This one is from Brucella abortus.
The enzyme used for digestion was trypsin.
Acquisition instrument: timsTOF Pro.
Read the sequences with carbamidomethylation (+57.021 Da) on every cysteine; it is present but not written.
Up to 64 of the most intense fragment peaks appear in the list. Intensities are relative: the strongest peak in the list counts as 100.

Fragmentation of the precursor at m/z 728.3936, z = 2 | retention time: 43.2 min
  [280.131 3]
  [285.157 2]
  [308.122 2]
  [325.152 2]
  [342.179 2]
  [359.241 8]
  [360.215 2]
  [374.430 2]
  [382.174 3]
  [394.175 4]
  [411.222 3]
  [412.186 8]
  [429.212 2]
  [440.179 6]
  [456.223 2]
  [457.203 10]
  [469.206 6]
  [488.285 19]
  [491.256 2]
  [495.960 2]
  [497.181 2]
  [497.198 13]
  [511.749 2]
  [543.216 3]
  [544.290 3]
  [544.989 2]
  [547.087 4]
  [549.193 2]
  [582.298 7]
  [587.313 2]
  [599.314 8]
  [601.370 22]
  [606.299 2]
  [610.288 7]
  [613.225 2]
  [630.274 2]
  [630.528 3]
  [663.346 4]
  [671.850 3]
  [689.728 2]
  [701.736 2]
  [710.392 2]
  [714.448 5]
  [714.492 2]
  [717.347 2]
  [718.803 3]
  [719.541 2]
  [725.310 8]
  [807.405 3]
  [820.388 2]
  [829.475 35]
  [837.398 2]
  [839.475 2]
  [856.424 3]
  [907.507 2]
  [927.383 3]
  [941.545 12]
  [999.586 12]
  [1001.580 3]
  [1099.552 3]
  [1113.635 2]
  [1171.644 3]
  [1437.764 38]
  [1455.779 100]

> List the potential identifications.
LGDGNGLDIIEAIR
Certainty: 99%

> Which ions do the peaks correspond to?
359.241 y(3) | 488.285 y(4) | 601.370 y(5) | 714.448 y(6) | 829.475 y(7) | 999.586 y(9) | 1113.635 y(10) | 671.850 y(13) 2+ | 457.203 b(5) | 663.346 y(13)-NH3 2+ | 325.152 b(4)-H2O | 440.179 b(5)-NH3 | 497.198 b(6)-NH3 | 610.288 b(7)-NH3 | 725.310 b(8)-NH3 | 837.398 b(9)-H2O | 429.212 a(5) | 1455.779 prec | 285.157 internal-NGL | 342.179 internal-GNGL

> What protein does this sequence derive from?
DNA-binding response regulator (BruAb1_0134, Q57FN7), residues 69 to 82.

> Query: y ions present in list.
y3, y4, y5, y6, y7, y9, y10 and y13.

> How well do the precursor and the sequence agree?
Calculated m/z: 728.3937; error: -0.2 ppm.

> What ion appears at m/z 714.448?
The signal at m/z 714.448 corresponds to y(6), namely the last 6 residues (IIEAIR), charge 1+.